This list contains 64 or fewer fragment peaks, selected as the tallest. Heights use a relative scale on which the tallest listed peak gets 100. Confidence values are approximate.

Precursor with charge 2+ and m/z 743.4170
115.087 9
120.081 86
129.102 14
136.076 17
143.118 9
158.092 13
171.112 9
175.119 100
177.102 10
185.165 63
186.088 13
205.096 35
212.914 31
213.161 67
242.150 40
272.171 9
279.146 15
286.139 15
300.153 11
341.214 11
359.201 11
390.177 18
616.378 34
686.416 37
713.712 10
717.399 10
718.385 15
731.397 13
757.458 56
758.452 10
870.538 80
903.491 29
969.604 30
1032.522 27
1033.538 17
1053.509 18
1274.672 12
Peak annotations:
* 175.12 = y1
* 616.38 = y6
* 731.40 = y7
* 903.49 = y9
* 1032.52 = y10
* 213.16 = b2
* 341.21 = b4
* 158.09 = y1-NH3
* 185.17 = a2
* 242.15 = internal LAG
* 300.15 = internal GLE
Best candidate: VLAGLETADISIGAR [near certain]
Mass error: -0.3 ppm
Bonds covered: 7 of 14
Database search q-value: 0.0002

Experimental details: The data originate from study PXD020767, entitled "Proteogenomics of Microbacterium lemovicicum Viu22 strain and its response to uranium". The biological source of the sample is Microbacterium sp. LEw-1055. Conditions of this sample: strain: Viu22. Cleavage enzyme: trypsin. Instrument | Q Exactive HF.